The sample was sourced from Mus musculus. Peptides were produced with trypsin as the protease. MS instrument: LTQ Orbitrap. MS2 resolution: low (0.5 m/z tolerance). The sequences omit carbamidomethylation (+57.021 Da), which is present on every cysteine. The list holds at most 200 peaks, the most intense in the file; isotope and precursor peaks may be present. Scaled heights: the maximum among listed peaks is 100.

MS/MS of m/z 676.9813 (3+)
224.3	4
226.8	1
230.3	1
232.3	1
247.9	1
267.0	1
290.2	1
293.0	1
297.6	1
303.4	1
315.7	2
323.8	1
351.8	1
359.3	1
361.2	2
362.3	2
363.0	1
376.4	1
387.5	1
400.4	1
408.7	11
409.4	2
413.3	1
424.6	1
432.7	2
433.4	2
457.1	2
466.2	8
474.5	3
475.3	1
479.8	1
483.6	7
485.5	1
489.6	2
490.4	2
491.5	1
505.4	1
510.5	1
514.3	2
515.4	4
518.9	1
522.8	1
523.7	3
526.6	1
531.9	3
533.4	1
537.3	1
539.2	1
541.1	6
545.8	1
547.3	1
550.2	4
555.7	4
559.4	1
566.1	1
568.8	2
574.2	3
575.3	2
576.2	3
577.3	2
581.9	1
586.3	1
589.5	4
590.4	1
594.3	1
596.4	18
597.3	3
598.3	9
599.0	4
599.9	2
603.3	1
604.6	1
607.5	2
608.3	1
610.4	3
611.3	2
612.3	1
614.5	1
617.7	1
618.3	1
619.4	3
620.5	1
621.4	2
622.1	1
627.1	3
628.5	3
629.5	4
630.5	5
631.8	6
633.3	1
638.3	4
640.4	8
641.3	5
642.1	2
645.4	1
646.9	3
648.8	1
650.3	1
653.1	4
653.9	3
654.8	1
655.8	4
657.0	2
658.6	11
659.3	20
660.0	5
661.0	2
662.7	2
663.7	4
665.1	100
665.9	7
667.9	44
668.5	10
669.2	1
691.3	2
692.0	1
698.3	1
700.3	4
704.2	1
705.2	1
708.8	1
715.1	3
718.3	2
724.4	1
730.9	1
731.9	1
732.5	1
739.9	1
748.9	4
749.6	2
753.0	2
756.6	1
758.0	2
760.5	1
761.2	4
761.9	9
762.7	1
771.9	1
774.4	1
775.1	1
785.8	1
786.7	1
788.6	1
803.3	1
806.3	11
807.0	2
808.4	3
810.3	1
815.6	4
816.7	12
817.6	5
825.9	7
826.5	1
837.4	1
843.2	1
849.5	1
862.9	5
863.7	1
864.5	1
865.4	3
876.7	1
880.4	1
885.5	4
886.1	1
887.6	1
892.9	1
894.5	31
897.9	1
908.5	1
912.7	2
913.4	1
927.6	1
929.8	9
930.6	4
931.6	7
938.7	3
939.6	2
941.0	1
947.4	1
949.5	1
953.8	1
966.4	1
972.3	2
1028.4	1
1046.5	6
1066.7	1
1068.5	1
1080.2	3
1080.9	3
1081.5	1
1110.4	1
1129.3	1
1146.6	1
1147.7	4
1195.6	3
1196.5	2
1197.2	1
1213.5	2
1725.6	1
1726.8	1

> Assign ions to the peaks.
515.4 y_4
630.5 y_5
816.7 y_7
408.7 y_7++
931.6 y_8
466.2 y_8++
1046.5 y_9
1147.7 y_10
761.9 y_13++
825.9 y_14++
894.5 y_15++
700.3 b_12++
758.0 b_13++
815.6 b_14++
224.3 b_2-H2O
865.4 b_7-NH3
1195.6 b_10-H2O
598.3 b_10-H2O++
806.3 b_14-H2O++
929.8 b_16-H2O++
817.6 y_7 isotope
1196.5 b_10-H2O isotope

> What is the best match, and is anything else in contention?
QLHQSCQTDDGEDDLK(+6.02)K(+6.02)
Posterior probability: 0.99
Other contenders: none